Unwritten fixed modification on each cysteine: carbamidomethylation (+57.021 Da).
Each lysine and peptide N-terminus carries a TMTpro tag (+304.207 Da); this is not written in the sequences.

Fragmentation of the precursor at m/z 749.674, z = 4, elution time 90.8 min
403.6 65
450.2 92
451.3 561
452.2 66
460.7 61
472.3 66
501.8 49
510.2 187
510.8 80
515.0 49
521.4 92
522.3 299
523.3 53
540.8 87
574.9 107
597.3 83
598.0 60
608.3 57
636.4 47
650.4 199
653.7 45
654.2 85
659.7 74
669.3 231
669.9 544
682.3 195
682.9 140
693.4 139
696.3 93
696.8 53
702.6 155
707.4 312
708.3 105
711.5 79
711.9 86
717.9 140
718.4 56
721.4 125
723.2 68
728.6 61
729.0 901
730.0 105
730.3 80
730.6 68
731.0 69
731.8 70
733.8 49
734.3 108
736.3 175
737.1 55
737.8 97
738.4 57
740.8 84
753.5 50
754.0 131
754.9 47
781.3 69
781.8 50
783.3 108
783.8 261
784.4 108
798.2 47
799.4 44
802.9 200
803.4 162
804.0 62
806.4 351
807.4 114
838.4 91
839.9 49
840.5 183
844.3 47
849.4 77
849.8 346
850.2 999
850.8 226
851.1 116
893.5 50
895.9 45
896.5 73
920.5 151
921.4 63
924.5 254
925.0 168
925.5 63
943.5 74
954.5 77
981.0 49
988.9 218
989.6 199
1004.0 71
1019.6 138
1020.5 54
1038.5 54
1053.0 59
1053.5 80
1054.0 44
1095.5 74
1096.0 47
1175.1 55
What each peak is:
m/z 451.3: y1
m/z 452.2: y1 isotope
m/z 540.8: y6^2+
m/z 608.3: b3
m/z 693.4: y3
m/z 696.3: b11^2+
m/z 707.4: b4
m/z 708.3: b4 isotope
m/z 717.9: y10^2+
m/z 802.9: y12^2+
m/z 806.4: b5 or y4
m/z 838.4: y13^2+
m/z 920.5: b6
m/z 921.4: b6 isotope
m/z 924.5: y15^2+
m/z 943.5: y5
m/z 988.9: y16^2+
m/z 1019.6: b7
m/z 1020.5: b7 isotope
m/z 1038.5: y17^2+
Best hit: TTTVVNVEGDALGAGILHHLNQK
Assignment confidence: 99%
Theoretical neutral mass: 2994.6748 Da; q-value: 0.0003; Protein match: Neutral amino acid transporter A (SLC1A4, P43007); Species: Homo sapiens; Observed mass: 2994.667 Da

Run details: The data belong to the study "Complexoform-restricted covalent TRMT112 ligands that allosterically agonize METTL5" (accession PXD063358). In terms of species, the sample is from Homo sapiens. The sample: strain: Ramos; material: cells; extract: streptavidin enrichment of probe-labelled proteins (protein-directed ABPP); method: TMT multiplex, MS3, Orbitrap; multiplexed conditions: DMSO or competitors FWG-1A, FWG-1B, FWG-2A, FWG-2B (50 µM, 3 h) followed by alkyne probes FWG-3A, FWG-3B, FWG-4A, FWG-4B (10 µM, 1 h); fraction: 09. The protease here was trypsin. These are CID spectra. Fragment tolerance: 0.5 m/z.